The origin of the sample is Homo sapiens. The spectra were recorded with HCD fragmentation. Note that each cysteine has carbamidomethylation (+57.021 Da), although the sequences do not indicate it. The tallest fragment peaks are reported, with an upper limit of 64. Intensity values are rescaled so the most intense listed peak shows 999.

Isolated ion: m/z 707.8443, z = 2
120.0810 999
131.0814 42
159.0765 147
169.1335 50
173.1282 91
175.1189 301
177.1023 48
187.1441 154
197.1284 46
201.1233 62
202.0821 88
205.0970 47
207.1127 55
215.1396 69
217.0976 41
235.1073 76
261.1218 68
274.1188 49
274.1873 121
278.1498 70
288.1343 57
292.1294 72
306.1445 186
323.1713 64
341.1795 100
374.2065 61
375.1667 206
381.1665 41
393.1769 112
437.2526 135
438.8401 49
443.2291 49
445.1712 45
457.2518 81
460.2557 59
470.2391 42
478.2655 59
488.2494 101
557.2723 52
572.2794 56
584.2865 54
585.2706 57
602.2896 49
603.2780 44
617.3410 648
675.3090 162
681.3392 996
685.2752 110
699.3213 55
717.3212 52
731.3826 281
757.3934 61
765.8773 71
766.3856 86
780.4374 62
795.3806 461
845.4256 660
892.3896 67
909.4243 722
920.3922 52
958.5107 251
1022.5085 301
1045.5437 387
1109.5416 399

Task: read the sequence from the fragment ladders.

Precursor record: m/z 707.8443 | charge 2+ | neutral mass 1413.674 Da.

y ions: C-terminus first, starting mass water plus a proton (19.018):
y1 175.1189: +156.1011 = R
y2 274.1873: +99.0684 = V
y3 437.2526: +163.0653 = Y
y4 584.2865: +147.0339 = M(+15.99)
y5 681.3392: +97.0527 = P
y6 795.3806: +114.0414 = N
y7 909.4243: +114.0437 = N
y8 1022.5085: +113.0842 = L/I
y9 1109.5416: +87.0331 = S
Final y -> MH+: 305.14 = a stretch of undetermined residues

b ions: N-terminus first, starting mass one proton (1.007):
b2 159.0765: +158.0692 = maybe A + S, or G + T; order not shown
b3 306.1445: +147.0680 = F
b4 393.1769: +87.0324 = S

Result: [158.0692]FSLNNPM(+15.99)YVR, incomplete where a mass is shown. Mass does not tell L from I, so L stands for either.

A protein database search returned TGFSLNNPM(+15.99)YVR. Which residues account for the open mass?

Gap 158.0692 -> TG (158.069)
Total: 1413.671 Da calculated, 1413.674 Da from the precursor.

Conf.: 99%
Explained peaks: 120.0810 -> imm F; 131.0814 -> a2; 159.0765 -> b2; 173.1282 -> internal SL-CO; 175.1189 -> y1; 177.1023 -> internal GF-CO; 201.1233 -> internal SL; 205.0970 -> internal GF; 207.1127 -> internal FS-CO; 217.0976 -> internal FS-H2O; 235.1073 -> internal FS; 274.1188 -> internal GFS-H2O; 274.1873 -> y2; 278.1498 -> a3; 288.1343 -> b3-H2O; 292.1294 -> internal GFS; 306.1445 -> b3; 375.1667 -> b4-H2O; 393.1769 -> b4; 437.2526 -> y3; 488.2494 -> b5-H2O; 584.2865 -> y4; 602.2896 -> b6-H2O; 603.2780 -> b6-NH3; 617.3410 -> y5-CH4SO; 681.3392 -> y5; 717.3212 -> b7-NH3; 731.3826 -> y6-CH4SO; 795.3806 -> y6; 845.4256 -> y7-CH4SO; 892.3896 -> y7-NH3; 909.4243 -> y7; 958.5107 -> y8-CH4SO; 1022.5085 -> y8; 1045.5437 -> y9-CH4SO; 1109.5416 -> y9